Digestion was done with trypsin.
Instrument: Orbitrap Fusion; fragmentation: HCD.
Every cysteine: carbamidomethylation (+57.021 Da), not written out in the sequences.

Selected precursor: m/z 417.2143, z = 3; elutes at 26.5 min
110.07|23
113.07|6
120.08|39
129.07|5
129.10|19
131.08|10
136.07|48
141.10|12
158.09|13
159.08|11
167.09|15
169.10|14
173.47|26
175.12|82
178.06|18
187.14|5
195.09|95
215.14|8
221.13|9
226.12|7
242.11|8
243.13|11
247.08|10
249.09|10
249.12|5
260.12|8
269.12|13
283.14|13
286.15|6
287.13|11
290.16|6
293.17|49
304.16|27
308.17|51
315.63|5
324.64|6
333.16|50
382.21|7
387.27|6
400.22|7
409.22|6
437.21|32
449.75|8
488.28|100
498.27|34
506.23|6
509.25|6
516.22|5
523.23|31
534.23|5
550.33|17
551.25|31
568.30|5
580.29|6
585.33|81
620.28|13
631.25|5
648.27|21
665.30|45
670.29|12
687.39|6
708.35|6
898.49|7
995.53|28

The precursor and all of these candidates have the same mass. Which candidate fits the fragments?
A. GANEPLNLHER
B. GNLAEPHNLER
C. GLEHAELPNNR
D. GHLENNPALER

D, which is GHLENNPALER. Matched ions (b and y): 3 for A, 2 for B, 2 for C and 10 for D.

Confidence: secure, 99%
Explained peaks: 110.07 = imm. H | 141.10 = int PA-CO | 158.09 = y1-NH3 | 167.09 = a2 | 169.10 = int PA | 175.12 = y1 | 195.09 = b2 | 215.14 = int LE-CO | 243.13 = int LE | 286.15 = y2-H2O | 287.13 = y2-NH3 | 290.16 = b3-H2O | 293.17 = y5++ | 304.16 = y2 | 308.17 = b3 | 324.64 = b6-NH3++ | 400.22 = y3-NH3 | 409.22 = a4 | 437.21 = b4 | 488.28 = y4 | 534.23 = b5-NH3 | 551.25 = b5 | 585.33 = y5 | 648.27 = b6-NH3 | 665.30 = b6
Probably mixed in: ASGTNDKPGGPHYVLR/4 at m/z 417.97, with 159.08 = b2 | 387.27 = y3 | 550.33 = y4 | 687.39 = y5 | 898.49 = y8 | 995.53 = y9